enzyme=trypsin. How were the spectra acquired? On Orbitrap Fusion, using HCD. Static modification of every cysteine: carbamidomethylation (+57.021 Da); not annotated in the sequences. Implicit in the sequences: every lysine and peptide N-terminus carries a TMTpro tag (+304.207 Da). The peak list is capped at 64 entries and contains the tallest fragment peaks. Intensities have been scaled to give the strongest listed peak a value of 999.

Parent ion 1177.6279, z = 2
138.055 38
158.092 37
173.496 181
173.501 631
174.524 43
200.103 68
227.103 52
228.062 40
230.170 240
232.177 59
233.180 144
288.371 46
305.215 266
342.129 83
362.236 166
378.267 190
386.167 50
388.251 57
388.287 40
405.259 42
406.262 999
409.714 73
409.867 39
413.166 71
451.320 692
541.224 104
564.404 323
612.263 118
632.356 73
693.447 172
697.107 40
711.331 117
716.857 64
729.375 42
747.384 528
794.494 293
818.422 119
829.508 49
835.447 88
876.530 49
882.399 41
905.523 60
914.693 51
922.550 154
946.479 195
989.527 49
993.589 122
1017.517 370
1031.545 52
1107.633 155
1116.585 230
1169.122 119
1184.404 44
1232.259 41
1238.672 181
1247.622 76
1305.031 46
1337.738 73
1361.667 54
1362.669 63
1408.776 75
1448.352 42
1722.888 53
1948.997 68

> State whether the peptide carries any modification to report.
None to report.

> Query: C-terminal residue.
Lysine, symbol K.

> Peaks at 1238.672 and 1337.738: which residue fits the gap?
Taking the difference yields 99.066, in agreement with valine (V), residue mass 99.068.

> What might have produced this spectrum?
TPEDAQAVMNAQTEIK (prob. 99%)

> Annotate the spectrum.
200.103	internal AQ
227.103	internal PE
305.215	cleaved tag
342.129	internal PED
378.267	a1
386.167	internal DAQA
406.262	b1
413.166	internal PEDA
451.320	y1
541.224	internal PEDAQ
564.404	y2
612.263	internal PEDAQA
632.356	b3
693.447	y3
729.375	b4-H2O
747.384	b4
794.494	y4
818.422	b5
905.523	y5-NH3
922.550	y5
946.479	b6
989.527	a7
993.589	y6
1017.517	b7
1107.633	y7
1116.585	b8
1169.122	precursor-NH3++
1238.672	y8
1247.622	b9
1337.738	y9
1361.667	b10
1362.669	b10 iso1
1408.776	y10
1722.888	y13
1948.997	y15

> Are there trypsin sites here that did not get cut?
None present.

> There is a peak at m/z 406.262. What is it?
The peak at m/z 406.262 belongs to b1, i.e. the first residue (T), charge 1+.

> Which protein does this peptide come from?
La-related protein 7 (Larp7, Q5XI01), residues 488 to 503; number of other genes with the same peptide: 1.

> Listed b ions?
b1, b3, b4, b5, b6, b7, b8, b9 and b10.